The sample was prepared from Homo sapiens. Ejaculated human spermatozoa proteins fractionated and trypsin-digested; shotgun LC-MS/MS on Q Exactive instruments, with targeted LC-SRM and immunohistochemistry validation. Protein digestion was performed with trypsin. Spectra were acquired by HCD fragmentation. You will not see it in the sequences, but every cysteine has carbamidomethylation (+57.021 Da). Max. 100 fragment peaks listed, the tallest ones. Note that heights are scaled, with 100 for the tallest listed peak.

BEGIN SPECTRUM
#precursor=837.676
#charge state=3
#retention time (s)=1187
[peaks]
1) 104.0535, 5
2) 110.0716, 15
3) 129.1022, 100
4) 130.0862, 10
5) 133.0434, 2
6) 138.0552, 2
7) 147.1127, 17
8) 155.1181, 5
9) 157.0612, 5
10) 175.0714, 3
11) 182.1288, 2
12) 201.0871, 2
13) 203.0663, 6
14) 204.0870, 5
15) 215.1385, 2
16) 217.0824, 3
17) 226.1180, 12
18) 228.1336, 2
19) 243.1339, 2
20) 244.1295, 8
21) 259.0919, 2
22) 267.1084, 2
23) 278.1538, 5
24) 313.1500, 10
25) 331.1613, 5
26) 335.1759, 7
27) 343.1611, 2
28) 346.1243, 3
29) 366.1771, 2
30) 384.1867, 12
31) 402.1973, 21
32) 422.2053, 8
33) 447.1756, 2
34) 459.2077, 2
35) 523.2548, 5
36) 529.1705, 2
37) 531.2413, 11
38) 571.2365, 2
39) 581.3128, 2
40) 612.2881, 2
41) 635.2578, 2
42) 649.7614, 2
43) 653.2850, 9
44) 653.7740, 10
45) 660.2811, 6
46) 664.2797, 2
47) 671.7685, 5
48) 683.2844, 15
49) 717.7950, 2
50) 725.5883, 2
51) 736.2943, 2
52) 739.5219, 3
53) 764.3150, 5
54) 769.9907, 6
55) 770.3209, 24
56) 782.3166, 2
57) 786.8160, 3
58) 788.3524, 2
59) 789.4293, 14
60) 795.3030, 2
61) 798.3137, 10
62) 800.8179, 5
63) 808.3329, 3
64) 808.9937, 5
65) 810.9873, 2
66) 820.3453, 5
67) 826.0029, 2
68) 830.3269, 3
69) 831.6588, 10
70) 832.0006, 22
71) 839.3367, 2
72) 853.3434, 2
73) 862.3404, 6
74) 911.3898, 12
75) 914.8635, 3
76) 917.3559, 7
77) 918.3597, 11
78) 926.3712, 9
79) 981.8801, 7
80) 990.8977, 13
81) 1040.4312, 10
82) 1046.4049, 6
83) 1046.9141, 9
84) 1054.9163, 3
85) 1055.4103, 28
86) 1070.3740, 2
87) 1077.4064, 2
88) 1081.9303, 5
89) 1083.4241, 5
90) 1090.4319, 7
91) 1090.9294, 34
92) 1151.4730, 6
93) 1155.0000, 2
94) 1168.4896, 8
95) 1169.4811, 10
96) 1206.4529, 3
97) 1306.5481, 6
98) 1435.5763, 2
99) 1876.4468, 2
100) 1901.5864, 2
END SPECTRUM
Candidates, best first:
1. SDKAEEQCQEHQ[Deamidated]ELDCTSGMK (0.95)
2. SDKAEEQCQ[Deamidated]EHQELDCTSGMK (0.05)
Calculated mass: 2509.9996 Da
Explained intensity: 76%
Backbone bonds with an ion: 19 of 20
From protein: A-kinase anchor protein 4 (AKAP4, Q5JQC9)
Protein's organism: Homo sapiens
Order not fixed by the main ion series: S1-D2
Ions assigned for the first candidate:
- 147.1127: y_1
- 278.1538: y_2
- 335.1759: y_3
- 422.2053: y_4
- 523.2548: y_5
- 683.2844: y_6
- 798.3137: y_7
- 911.3898: y_8
- 1040.4312: y_9
- 1169.4811: y_10
- 1306.5481: y_11
- 653.7740: y_11(2+)
- 1435.5763: y_12
- 782.3166: y_13(2+)
- 862.3404: y_14(2+)
- 926.3712: y_15(2+)
- 990.8977: y_16(2+)
- 1055.4103: y_17(2+)
- 1090.9294: y_18(2+)
- 203.0663: b_2
- 331.1613: b_3
- 402.1973: b_4
- 531.2413: b_5
- 660.2811: b_6
- 788.3524: b_7
- 671.7685: b_11(2+)
- 736.2943: b_12(2+)
- 800.8179: b_13(2+)
- 914.8635: b_15(2+)
- 129.1022: y_1-H2O
- 130.0862: y_1-NH3
- 1151.4730: y_10-H2O
- 853.3434: y_14-H2O(2+)
- 917.3559: y_15-H2O(2+)
- 981.8801: y_16-H2O(2+)
- 1046.4049: y_17-H2O(2+)
- 1046.9141: y_17-NH3(2+)
- 1081.9303: y_18-H2O(2+)
- 313.1500: b_3-H2O
- 384.1867: b_4-H2O
- 770.3209: b_7-H2O
- 175.0714: a_2
- 831.6588: prec-H2O(3+)
- 832.0006: prec-NH3(3+)
- 201.0871: internal-AE
- 215.1385: internal-EL-CO
- 243.1339: internal-EL
- 244.1295: internal-DK
- 259.0919: internal-EE
- 267.1084: internal-EH
- 104.0535: Imm-M
- 110.0716: Imm-H
- 133.0434: Imm-C(cam)